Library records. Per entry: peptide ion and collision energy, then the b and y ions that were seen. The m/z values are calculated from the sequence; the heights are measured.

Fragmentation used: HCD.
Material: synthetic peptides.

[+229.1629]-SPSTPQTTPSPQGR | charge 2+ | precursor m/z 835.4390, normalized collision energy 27
peak 175.119 0.05 [y1],
peak 232.140 0.02 [y2],
peak 317.202 1.00 [b1],
peak 457.252 0.08 [y4],
peak 501.287 0.05 [b3],
peak 534.775 0.03 [y10++],
peak 585.299 0.02 [y11++],
peak 602.335 0.32 [b4],
peak 641.337 0.19 [y6],
peak 677.341 0.25 [y13++],
peak 742.384 0.07 [y7],
peak 827.446 0.14 [b6],
peak 843.432 0.04 [y8],
peak 928.494 0.06 [b7],
peak 1029.541 0.13 [b8],
peak 1068.543 0.23 [y10],
peak 1213.626 0.06 [b10],
peak 1256.623 0.02 [y12],
peak 1353.676 0.29 [y13]

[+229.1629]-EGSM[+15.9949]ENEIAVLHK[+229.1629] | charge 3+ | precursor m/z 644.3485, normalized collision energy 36
peak 257.171 0.54 [y2++],
peak 313.713 0.17 [y3++],
peak 359.213 0.05 [b1],
peak 363.247 0.09 [y4++],
peak 376.276 0.63 [y1],
peak 398.766 0.13 [y5++],
peak 416.234 0.03 [b2],
peak 455.308 0.04 [y6++],
peak 513.335 1.00 [y2],
peak 626.419 0.60 [y3],
peak 650.302 0.17 [b4],
peak 725.487 0.30 [y4],
peak 779.344 0.20 [b5],
peak 796.524 0.38 [y5],
peak 893.387 0.12 [b6],
peak 909.608 0.06 [y6],
peak 1022.430 0.47 [b7],
peak 1038.651 0.01 [y7],
peak 1135.514 0.08 [b8],
peak 1206.551 0.14 [b9],
peak 1305.619 0.05 [b10],
peak 1418.703 0.01 [b11]

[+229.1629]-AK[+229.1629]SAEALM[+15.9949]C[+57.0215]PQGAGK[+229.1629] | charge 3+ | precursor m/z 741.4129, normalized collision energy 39
peak 252.671 0.02 [y3++],
peak 301.207 0.04 [b1],
peak 329.736 0.02 [b2++],
peak 345.211 0.03 [y5++],
peak 373.252 0.03 [b3++],
peak 376.276 0.15 [y1],
peak 393.737 0.20 [y6++],
peak 408.771 0.06 [b4++],
peak 433.297 0.51 [y2],
peak 473.292 0.70 [b5++],
peak 504.334 0.25 [y3],
peak 508.811 1.00 [b6++],
peak 561.356 0.93 [y4],
peak 565.353 0.88 [b7++],
peak 638.870 0.30 [b8++],
peak 658.465 0.04 [b2],
peak 689.414 0.20 [y5],
peak 718.886 0.06 [b9++],
peak 745.497 0.03 [b3],
peak 786.467 0.73 [y6],
peak 816.534 0.05 [b4],
peak 945.577 0.18 [b5],
peak 946.498 0.11 [y7],
peak 1016.614 0.20 [b6],
peak 1129.698 0.14 [b7],
peak 1276.734 0.01 [b8]

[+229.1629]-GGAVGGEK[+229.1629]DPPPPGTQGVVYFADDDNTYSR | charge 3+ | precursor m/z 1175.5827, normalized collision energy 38
peak 175.119 0.03 [y1],
peak 262.151 0.01 [y2],
peak 287.192 0.02 [b1],
peak 344.213 0.02 [b2],
peak 415.250 0.06 [b3],
peak 425.214 0.01 [y3],
peak 514.319 0.05 [b4],
peak 557.835 0.06 [b8++],
peak 571.340 0.03 [b5],
peak 615.348 1.00 [b9++],
peak 628.362 0.02 [b6],
peak 640.305 0.12 [y5],
peak 663.875 0.13 [b10++],
peak 712.401 0.07 [b11++],
peak 755.332 0.07 [y6],
peak 757.404 0.04 [b7],
peak 870.359 0.07 [y7],
peak 985.386 0.01 [y8],
peak 1051.477 0.03 [y19++],
peak 1056.423 0.02 [y9],
peak 1114.662 0.01 [b8],
peak 1203.491 0.02 [y10],
peak 1229.689 0.10 [b9],
peak 1366.555 0.02 [y11],
peak 1465.623 0.01 [y12]

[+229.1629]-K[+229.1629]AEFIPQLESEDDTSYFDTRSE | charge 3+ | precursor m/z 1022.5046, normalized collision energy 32
peak 235.092 0.01 [y2],
peak 329.736 0.02 [b2++],
peak 391.194 0.03 [y3],
peak 394.258 0.21 [b3++],
peak 467.792 0.61 [b4++],
peak 492.241 0.50 [y4],
peak 524.334 1.00 [b5++],
peak 572.860 0.10 [b6++],
peak 587.428 0.05 [b1],
peak 607.268 0.08 [y5],
peak 636.889 0.53 [b7++],
peak 658.465 0.02 [b2],
peak 693.431 0.21 [b8++],
peak 754.337 0.10 [y6],
peak 757.953 0.26 [b9++],
peak 787.508 0.07 [b3],
peak 801.469 0.07 [b10++],
peak 865.990 0.04 [b11++],
peak 917.400 0.08 [y7],
peak 923.504 0.06 [b12++],
peak 934.576 0.25 [b4],
peak 981.017 0.08 [b13++],
peak 1004.432 0.09 [y8],
peak 1009.927 0.10 [y17++],
peak 1031.541 0.03 [b14++],
peak 1047.660 0.55 [b5],
peak 1075.057 0.02 [b15++],
peak 1105.480 0.14 [y9],
peak 1220.507 0.09 [y10],
peak 1272.772 0.03 [b7],
peak 1287.636 0.04 [b18++],
peak 1335.534 0.09 [y11],
peak 1385.856 0.01 [b8],
peak 1464.576 0.03 [y12],
peak 1551.608 0.08 [y13],
peak 1680.651 0.04 [y14],
peak 1793.735 0.03 [y15]

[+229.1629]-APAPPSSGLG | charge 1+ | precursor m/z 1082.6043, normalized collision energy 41
peak 189.123 0.05 [y2],
peak 246.145 0.02 [y3],
peak 301.207 1.00 [b1],
peak 333.177 0.04 [y4],
peak 398.260 0.54 [b2],
peak 420.209 0.03 [y5],
peak 469.297 0.45 [b3],
peak 517.262 0.34 [y6],
peak 566.350 0.01 [b4],
peak 614.314 0.77 [y7]

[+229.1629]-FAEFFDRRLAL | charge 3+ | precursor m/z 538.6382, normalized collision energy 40
peak 132.102 0.16 [y1],
peak 203.139 0.09 [y2],
peak 314.716 0.53 [y5++],
peak 372.230 0.03 [y6++],
peak 377.239 0.24 [b1],
peak 445.764 0.02 [y7++],
peak 448.276 0.51 [b2],
peak 472.324 0.07 [y4],
peak 519.298 0.23 [y8++],
peak 571.795 0.09 [b7++],
peak 577.318 1.00 [b3],
peak 619.338 0.10 [y10++],
peak 628.425 0.08 [y5],
peak 724.387 0.32 [b4],
peak 871.455 0.04 [b5],
peak 986.482 0.15 [b6]

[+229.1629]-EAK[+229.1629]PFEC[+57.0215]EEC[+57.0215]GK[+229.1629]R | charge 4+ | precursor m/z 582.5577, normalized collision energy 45
peak 175.119 0.84 [y1],
peak 359.213 0.76 [b1],
peak 375.218 0.27 [y4++],
peak 394.258 1.00 [b3++],
peak 430.250 0.44 [b2],
peak 439.739 0.19 [y5++],
peak 516.318 0.31 [b5++],
peak 532.377 0.07 [y2],
peak 580.839 0.47 [b6++],
peak 584.276 0.15 [y7++],
peak 648.797 0.07 [y8++],
peak 660.855 0.14 [b7++],
peak 725.376 0.20 [b8++],
peak 749.429 0.11 [y4],
peak 770.858 0.31 [y10++],
peak 787.508 0.07 [b3],
peak 878.472 0.08 [y5],
peak 1167.545 0.10 [y7],
peak 1296.587 0.06 [y8],
peak 1443.656 0.06 [y9],
peak 1540.709 0.30 [y10]

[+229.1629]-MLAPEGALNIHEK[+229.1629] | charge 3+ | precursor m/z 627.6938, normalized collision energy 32
peak 361.211 0.11 [b1],
peak 376.276 0.38 [y1],
peak 378.234 0.14 [y4++],
peak 435.256 0.13 [y5++],
peak 474.295 0.13 [b2],
peak 491.798 0.10 [y6++],
peak 505.318 0.75 [y2],
peak 527.316 0.03 [y7++],
peak 545.332 0.52 [b3],
peak 555.827 0.06 [y8++],
peak 642.385 1.00 [b4],
peak 668.875 0.12 [y10++],
peak 688.882 0.07 [b11++],
peak 704.393 0.04 [y11++],
peak 753.403 0.04 [b12++],
peak 755.461 0.17 [y4],
peak 760.935 0.02 [y12++],
peak 771.427 0.12 [b5],
peak 828.449 0.25 [b6],
peak 869.504 0.20 [y5],
peak 899.486 0.59 [b7],
peak 982.588 0.03 [y6],
peak 1012.570 0.16 [b8],
peak 1110.647 0.02 [y8],
peak 1126.613 0.27 [b9],
peak 1239.697 0.12 [b10],
peak 1336.742 0.02 [y10]

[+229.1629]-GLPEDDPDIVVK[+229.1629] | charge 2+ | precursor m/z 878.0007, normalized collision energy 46
peak 287.192 1.00 [b1],
peak 376.276 0.28 [y1],
peak 400.276 0.37 [b2],
peak 475.344 0.17 [y2],
peak 497.328 0.01 [b3],
peak 574.413 0.07 [y3],
peak 626.371 0.04 [b4],
peak 687.497 0.04 [y4],
peak 741.398 0.09 [b5],
peak 856.425 0.12 [b6],
peak 899.576 0.03 [y6],
peak 1068.505 0.05 [b8]

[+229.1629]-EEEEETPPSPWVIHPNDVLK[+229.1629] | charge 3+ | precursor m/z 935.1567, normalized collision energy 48
peak 359.213 0.53 [b1],
peak 376.276 1.00 [y1],
peak 488.255 0.58 [b2],
peak 489.360 0.51 [y2],
peak 588.428 0.31 [y3],
peak 617.298 0.71 [b3],
peak 703.455 0.10 [y4],
peak 746.341 0.75 [b4],
peak 817.498 0.09 [y5],
peak 875.383 0.93 [b5],
peak 914.551 0.23 [y6],
peak 976.431 0.58 [b6],
peak 1073.484 0.02 [b7],
peak 1257.568 0.02 [b9]

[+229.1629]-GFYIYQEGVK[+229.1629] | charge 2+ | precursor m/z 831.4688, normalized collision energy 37
peak 287.192 0.31 [b1],
peak 376.276 0.69 [y1],
peak 434.260 0.59 [b2],
peak 475.344 0.11 [y2],
peak 532.366 0.59 [y3],
peak 597.323 1.00 [b3],
peak 661.408 0.27 [y4],
peak 710.407 0.66 [b4],
peak 789.467 0.22 [y5],
peak 873.471 0.32 [b5],
peak 952.530 0.48 [y6],
peak 1001.529 0.23 [b6],
peak 1065.614 0.15 [y7],
peak 1130.572 0.21 [b7],
peak 1187.593 0.19 [b8],
peak 1228.677 0.06 [y8],
peak 1286.662 0.09 [b9]

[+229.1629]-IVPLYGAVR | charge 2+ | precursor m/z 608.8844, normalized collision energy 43
peak 175.119 0.61 [y1],
peak 274.187 0.05 [y2],
peak 343.254 1.00 [b1],
peak 345.224 0.02 [y3],
peak 388.227 0.02 [y7++],
peak 402.246 0.08 [y4],
peak 442.323 0.80 [b2],
peak 539.375 0.04 [b3],
peak 565.309 0.11 [y5],
peak 652.460 0.47 [b4],
peak 678.393 0.06 [y6],
peak 775.446 0.68 [y7],
peak 815.523 0.06 [b5],
peak 872.544 0.19 [b6],
peak 874.515 0.37 [y8],
peak 943.581 0.12 [b7]